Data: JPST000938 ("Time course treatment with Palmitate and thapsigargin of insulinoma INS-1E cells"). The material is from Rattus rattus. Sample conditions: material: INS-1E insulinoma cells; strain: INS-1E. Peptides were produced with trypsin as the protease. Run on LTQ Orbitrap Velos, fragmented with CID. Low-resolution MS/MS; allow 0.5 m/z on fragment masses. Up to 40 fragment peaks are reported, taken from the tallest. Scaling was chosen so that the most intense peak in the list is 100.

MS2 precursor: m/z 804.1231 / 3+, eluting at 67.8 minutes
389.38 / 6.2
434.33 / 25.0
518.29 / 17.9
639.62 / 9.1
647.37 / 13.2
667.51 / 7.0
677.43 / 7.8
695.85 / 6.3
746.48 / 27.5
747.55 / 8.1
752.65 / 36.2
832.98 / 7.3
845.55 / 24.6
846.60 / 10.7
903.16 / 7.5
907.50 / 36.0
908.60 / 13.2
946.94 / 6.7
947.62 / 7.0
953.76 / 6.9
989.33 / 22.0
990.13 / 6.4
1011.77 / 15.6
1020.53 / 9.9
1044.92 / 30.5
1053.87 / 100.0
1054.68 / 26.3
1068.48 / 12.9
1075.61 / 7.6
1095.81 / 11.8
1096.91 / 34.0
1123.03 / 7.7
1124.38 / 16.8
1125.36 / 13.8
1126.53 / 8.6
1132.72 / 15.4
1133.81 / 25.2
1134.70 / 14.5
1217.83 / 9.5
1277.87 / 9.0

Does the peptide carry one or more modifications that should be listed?
Yes, report an iTRAQ 8-plex tag on the N-terminus and an iTRAQ 8-plex tag on K9.

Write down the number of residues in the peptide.
The peptide is 16 residues long.

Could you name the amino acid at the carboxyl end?
Arginine, i.e. R.

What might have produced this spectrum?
{"[iTRAQ8plex]-EATADDLIK[iTRAQ8plex]VVEELTR": "99%"}

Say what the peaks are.
389.38: y3, 434.33: b1, 518.29: y4, 639.62: y8^2, 647.37: y5, 677.43: b4, 695.85: y9^2, 746.48: y6, 747.55: y6+i, 752.65: y10^2, 832.98: b10^2, 845.55: y7, 846.60: y7+i, 903.16: y13^2, 907.50: b6, 908.60: b6+i, 946.94: b12^2, 953.76: y14^2, 989.33: y15^2, 1011.77: b13^2, 1020.53: b7, 1068.48: b14^2, 1133.81: b8, 1134.70: b8+i, 1277.87: y8

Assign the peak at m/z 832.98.
The annotation at m/z 832.98 is b10^2, which stands for the first 10 residues (EATADDLIKV), charge 2+.

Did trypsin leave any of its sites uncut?
1, after K9.